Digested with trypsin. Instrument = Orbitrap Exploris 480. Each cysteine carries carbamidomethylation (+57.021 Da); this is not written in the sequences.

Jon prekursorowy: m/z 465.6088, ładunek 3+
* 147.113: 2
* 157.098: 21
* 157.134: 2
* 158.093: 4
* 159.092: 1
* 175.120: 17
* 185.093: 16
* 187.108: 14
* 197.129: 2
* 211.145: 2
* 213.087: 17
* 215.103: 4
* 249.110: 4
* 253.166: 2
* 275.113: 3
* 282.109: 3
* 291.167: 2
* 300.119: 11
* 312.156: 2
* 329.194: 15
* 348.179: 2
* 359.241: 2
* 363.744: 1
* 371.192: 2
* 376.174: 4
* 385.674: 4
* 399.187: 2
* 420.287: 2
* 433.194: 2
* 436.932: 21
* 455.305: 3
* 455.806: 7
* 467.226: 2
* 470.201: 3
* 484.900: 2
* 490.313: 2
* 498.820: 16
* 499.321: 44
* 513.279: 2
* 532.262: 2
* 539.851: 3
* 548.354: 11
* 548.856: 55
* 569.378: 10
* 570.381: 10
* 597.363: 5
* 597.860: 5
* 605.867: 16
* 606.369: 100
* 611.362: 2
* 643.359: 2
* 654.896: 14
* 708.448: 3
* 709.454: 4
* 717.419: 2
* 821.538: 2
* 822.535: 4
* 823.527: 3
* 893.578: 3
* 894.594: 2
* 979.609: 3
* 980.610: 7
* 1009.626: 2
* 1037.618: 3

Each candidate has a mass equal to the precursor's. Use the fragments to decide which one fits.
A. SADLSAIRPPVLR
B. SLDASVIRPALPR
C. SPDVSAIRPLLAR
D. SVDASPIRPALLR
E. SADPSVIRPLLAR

SPDVSAIRPLLAR, listed as C. Per candidate, the matched b and y ions number 1 for A, 4 for B, 10 for C, 3 for D and 3 for E.

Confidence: very high
Fragment ions: a2 (157.10); y1-NH3 (158.09); y1 (175.12); b2 (185.09); b3-H2O (282.11); b3 (300.12); int(PDV) (312.16); y3 (359.24); a4 (371.19); b4 (399.19); y8++ (455.31); y9++ (498.82); y10++ (548.35); y5 (569.38); y11++ (605.87); y6-NH3 (708.45); y7-NH3 (821.54); y9-NH3 (979.61)